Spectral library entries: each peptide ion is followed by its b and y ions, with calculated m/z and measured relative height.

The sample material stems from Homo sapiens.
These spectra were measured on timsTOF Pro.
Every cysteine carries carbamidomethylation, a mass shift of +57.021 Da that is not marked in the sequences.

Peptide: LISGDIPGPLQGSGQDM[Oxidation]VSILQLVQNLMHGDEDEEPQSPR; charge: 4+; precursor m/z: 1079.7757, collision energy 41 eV
> (486.256 0.265) [b5]
> (487.262 0.585) [y4]
> (584.315 0.315) [y5]
> (599.340 1.000) [b6]
> (698.292 0.375) [y12(2+)]
> (753.414 0.255) [b8]
> (763.812 0.315) [y13(2+)]
> (842.400 0.335) [y7]
> (941.405 0.470) [y16(2+)]
> (963.551 0.095) [b10]
> (990.939 0.370) [y17(2+)]
> (1047.481 0.415) [y18(2+)]
> (1091.609 0.290) [b11]
> (1111.511 0.225) [y19(2+)]
> (1168.053 0.190) [y20(2+)]
> (1224.595 0.585) [y21(2+)]
> (1235.663 0.045) [b13]
> (1268.111 0.385) [y22(2+)]
> (1317.645 0.215) [y23(2+)]
> (1639.702 0.120) [y14]

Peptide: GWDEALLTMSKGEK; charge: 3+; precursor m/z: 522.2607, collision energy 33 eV
> (333.177 0.802) [y3]
> (461.272 1.000) [y4]
> (548.304 0.750) [y5]
> (661.337 0.656) [y12(2+)]
> (679.344 0.750) [y6]
> (780.392 0.792) [y7]
> (893.476 0.750) [y8]
> (1077.597 0.740) [y10]

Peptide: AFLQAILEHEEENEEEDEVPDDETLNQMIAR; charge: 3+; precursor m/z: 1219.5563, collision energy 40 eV
> (246.156 0.560) [y2]
> (460.255 0.530) [b4]
> (490.281 0.578) [y4]
> (618.339 0.331) [y5]
> (641.327 0.668) [b11(2+)]
> (644.377 0.361) [b6]
> (701.835 0.512) [y12(2+)]
> (732.382 0.374) [y6]
> (751.369 0.404) [y13(2+)]
> (845.466 0.331) [y7]
> (873.404 0.506) [y15(2+)]
> (891.913 0.868) [b15(2+)]
> (946.514 0.488) [y8]
> (956.434 0.621) [b16(2+)]
> (1002.447 0.054) [y17(2+)]
> (1013.947 1.000) [b17(2+)]
> (1078.469 0.367) [b18(2+)]
> (1128.003 0.572) [b19(2+)]
> (1402.663 0.458) [y12]
> (1410.690 0.361) [b12]

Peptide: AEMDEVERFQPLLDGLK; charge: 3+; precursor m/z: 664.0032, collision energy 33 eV
> (432.245 0.849) [y4]
> (658.413 0.396) [y6]
> (755.466 0.773) [y7]
> (772.428 0.962) [y13(2+)]
> (829.941 0.821) [y14(2+)]
> (895.461 0.924) [y15(2+)]
> (959.983 1.000) [y16(2+)]
> (960.409 0.085) [b8]

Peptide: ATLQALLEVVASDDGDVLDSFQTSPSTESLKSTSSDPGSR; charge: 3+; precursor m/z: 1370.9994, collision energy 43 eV
> (416.225 1.000) [y4]
> (598.356 0.536) [b6]
> (711.440 0.536) [b7]
> (818.395 0.619) [y16(2+)]
> (840.483 0.567) [b8]
> (861.911 0.516) [y17(2+)]
> (912.435 0.526) [y18(2+)]
> (939.551 0.897) [b9]
> (976.464 0.495) [y19(2+)]
> (1038.619 0.629) [b10]
> (1109.656 0.814) [b11]
> (1151.027 0.670) [y22(2+)]
> (1400.641 0.546) [y27(2+)]
> (1458.155 0.608) [y28(2+)]
> (1501.671 0.557) [y29(2+)]
> (1538.729 0.660) [y15]
> (1636.258 0.227) [y32(2+)]

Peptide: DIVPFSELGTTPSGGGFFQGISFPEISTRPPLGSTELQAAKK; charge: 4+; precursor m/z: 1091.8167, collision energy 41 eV
> (229.118 0.732) [b2]
> (328.187 0.805) [b3]
> (425.239 0.602) [b4]
> (572.308 0.455) [b5]
> (659.340 0.252) [b6]
> (787.467 0.642) [y7]
> (788.383 0.431) [b7]
> (798.957 0.854) [y15(2+)]
> (899.015 0.545) [y17(2+)]
> (901.467 0.171) [b8]
> (958.488 0.496) [b9]
> (1012.063 0.780) [y19(2+)]
> (1059.536 0.431) [b10]
> (1085.597 0.593) [y20(2+)]
> (1129.113 0.886) [y21(2+)]
> (1160.583 0.146) [b11]
> (1214.166 0.528) [y23(2+)]
> (1278.195 1.000) [y24(2+)]
> (1401.690 0.390) [b14]

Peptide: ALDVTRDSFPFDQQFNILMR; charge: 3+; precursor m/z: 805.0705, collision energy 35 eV
> (306.159 0.428) [y2]
> (419.243 0.770) [y3]
> (461.252 0.540) [y7(2+)]
> (500.271 0.802) [b5]
> (525.282 1.000) [y8(2+)]
> (532.328 0.778) [y4]
> (551.780 0.952) [b10(2+)]
> (646.370 0.595) [y5]
> (682.828 0.802) [b12(2+)]
> (704.856 0.556) [y11(2+)]
> (746.857 0.310) [b13(2+)]
> (793.439 0.437) [y6]
> (810.886 0.532) [b14(2+)]
> (858.432 0.405) [b8]
> (921.497 0.611) [y7]
> (997.984 0.849) [b17(2+)]
> (1005.500 0.500) [b9]
> (1049.556 0.270) [y8]
> (1057.528 0.389) [y17(2+)]
> (1115.042 0.707) [y18(2+)]
> (1164.583 0.437) [y9]

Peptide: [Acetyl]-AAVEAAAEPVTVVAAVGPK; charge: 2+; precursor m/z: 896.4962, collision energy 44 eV
> (284.160 0.356) [b3]
> (301.187 0.559) [y3]
> (400.255 0.420) [y4]
> (413.203 0.351) [b4]
> (484.240 0.521) [b5]
> (542.330 0.511) [y6]
> (555.277 1.000) [b6]
> (626.314 0.660) [b7]
> (641.398 0.340) [y7]
> (740.466 0.463) [y8]
> (755.357 0.351) [b8]
> (1037.635 0.207) [y11]
> (1166.678 0.335) [y12]
> (1237.715 0.117) [y13]
> (1308.752 0.101) [y14]
> (1379.789 0.207) [y15]

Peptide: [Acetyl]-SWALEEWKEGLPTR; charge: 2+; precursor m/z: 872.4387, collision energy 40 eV
> (316.129 0.860) [b2]
> (373.219 0.731) [y3]
> (387.166 0.559) [b3]
> (486.303 0.785) [y4]
> (500.250 0.893) [b4]
> (629.293 0.774) [b5]
> (672.367 1.000) [y6]
> (800.462 0.860) [y7]
> (986.542 0.645) [y8]
> (1115.584 0.914) [y9]
> (1244.627 0.591) [y10]
> (1371.658 0.419) [b11]

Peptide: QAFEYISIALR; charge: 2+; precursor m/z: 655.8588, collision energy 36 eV
> (347.171 0.979) [b3]
> (359.240 0.273) [y3]
> (472.324 1.000) [y4]
> (559.356 0.741) [y5]
> (672.440 0.475) [y6]
> (835.504 0.209) [y7]
> (964.546 0.439) [y8]
> (1111.615 0.144) [y9]
> (1182.652 0.144) [y10]